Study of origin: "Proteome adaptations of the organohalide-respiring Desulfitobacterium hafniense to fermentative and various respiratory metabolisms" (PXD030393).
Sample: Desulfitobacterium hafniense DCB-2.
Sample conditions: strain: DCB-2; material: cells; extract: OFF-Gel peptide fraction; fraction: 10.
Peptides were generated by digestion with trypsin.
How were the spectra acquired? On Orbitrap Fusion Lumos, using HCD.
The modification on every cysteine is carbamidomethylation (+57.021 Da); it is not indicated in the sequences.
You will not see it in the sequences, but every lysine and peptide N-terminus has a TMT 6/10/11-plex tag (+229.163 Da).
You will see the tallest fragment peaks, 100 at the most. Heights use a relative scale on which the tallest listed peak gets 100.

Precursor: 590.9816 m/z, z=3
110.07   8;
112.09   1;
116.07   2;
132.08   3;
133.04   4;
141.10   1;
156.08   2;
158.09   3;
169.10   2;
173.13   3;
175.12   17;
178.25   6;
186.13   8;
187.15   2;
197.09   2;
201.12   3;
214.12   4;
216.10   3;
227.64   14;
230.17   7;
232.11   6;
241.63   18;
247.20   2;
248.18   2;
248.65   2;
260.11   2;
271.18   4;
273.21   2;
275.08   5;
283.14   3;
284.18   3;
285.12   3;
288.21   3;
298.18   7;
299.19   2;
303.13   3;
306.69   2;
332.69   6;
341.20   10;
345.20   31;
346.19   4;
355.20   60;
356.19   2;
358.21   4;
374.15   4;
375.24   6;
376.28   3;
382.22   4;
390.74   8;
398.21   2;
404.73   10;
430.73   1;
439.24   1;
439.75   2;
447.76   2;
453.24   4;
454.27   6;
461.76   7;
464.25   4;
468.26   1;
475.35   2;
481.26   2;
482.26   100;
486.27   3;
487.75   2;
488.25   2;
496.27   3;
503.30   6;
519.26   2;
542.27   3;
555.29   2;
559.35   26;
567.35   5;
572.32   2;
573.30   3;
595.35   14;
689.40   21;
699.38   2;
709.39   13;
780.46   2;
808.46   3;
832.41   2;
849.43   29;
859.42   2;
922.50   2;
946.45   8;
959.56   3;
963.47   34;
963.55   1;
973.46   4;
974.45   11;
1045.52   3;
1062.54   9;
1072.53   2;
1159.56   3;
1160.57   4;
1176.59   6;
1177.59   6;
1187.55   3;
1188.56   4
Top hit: N[+0.9840]HINVNCVSQSLR (firm)
PTMs: deamidation on N1; Elemental formula: C70[13C]4H124N23[15N]O24S; Mass error: +10.4 ppm; Share of listed intensity explained: 76%; Protein match: aspartate kinase (Dhaf_3243, B8G1K9); Position in protein: 421-433; Observed mass: 1769.923 Da; Stretches of unproven order: V8-S9
Labelled peaks: 482.26 (b2) | 355.20 (b4^2) | 963.47 (y8) | 345.20 (b1) | 849.43 (y7) | 689.40 (y6) | 241.63 (b2^2) | 175.12 (y1) | 595.35 (b3) | 709.39 (b4) | 404.73 (b5^2) | 1062.54 (y9) | 186.13 (internal NV-CO) | 946.45 (y8-NH3) | 110.07 (immonium H) | 298.18 (b3^2) | 230.17 (tag ion) | 461.76 (b6^2) | 1177.59 (y10 M+1) | 454.27 (a2) | 375.24 (y3) | 1176.59 (y10) | 503.30 (y4) | 232.11 (internal CV-CO) | 567.35 (a3) | 275.08 (internal NC) | 214.12 (internal NV) | 453.24 (b6-NH3^2) | 464.25 (b2-H2O) | 271.18 (y2-NH3) | 374.15 (internal VNC) | 346.19 (b4-H2O^2) | 133.04 (immonium C(cam)) | 358.21 (y3-NH3) | 1160.57 (y10-NH3 M+1) | 216.10 (internal SQ) | 173.13 (internal SL-CO) | 573.30 (y5-NH3) | 158.09 (y1-NH3) | 288.21 (y2) | 1159.56 (y10-NH3) | 303.13 (internal SQS) | 808.46 (b5) | 486.27 (y4-NH3) | 1045.52 (y9-NH3) | 201.12 (internal SL) | 285.12 (internal SQS-H2O) | 922.50 (b6) | 260.11 (internal CV) | 780.46 (a5) | 832.41 (y7-NH3) | 572.32 (y5-H2O) | 112.09 (immonium R-NH3)